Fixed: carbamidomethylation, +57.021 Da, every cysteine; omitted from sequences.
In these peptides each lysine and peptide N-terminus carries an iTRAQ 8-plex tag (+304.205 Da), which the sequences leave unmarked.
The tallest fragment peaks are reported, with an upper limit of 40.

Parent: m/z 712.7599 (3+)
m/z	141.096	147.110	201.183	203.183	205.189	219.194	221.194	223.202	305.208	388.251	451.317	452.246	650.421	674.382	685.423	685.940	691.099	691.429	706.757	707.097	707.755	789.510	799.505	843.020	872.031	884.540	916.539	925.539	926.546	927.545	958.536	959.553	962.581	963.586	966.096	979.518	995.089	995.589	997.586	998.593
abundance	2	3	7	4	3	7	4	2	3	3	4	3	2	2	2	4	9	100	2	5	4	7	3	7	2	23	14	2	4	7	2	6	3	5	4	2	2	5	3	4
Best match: M[+15.9949]SNLAAAVIRPQIK [90%]
Calculated monoisotopic mass: 2135.2710 Da | Cleavages seen: 7 of 13 | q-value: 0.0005 | Protein: Aminotransferase (PHATRDRAFT_45701, B7FYK5) | Taxon: Phaeodactylum tricornutum | Precursor neutral mass: 2135.258 Da | Order taken from the database: N3-L4, V8-R10, P11-I13
Peak labels:
- y1, 451.317
- y4, 789.510
- y9²⁺, 650.421
- y10²⁺, 685.940
- y12²⁺, 799.505
- y13²⁺, 843.020
- b1, 452.246
- b7, 979.518
- b10²⁺, 674.382
- precursor-CH4SO³⁺, 691.429
- precursor-H2O³⁺, 706.757
- precursor-H2O³⁺ iso1, 707.097

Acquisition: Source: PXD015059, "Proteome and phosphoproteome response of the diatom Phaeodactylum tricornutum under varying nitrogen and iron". Organism(s): Phaeodactylum tricornutum. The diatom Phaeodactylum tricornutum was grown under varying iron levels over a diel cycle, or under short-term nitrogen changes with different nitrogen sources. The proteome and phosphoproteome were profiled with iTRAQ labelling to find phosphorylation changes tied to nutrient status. The sample: material: cells. The peptides come from proteins digested with trypsin. Instrument | LTQ Orbitrap Velos.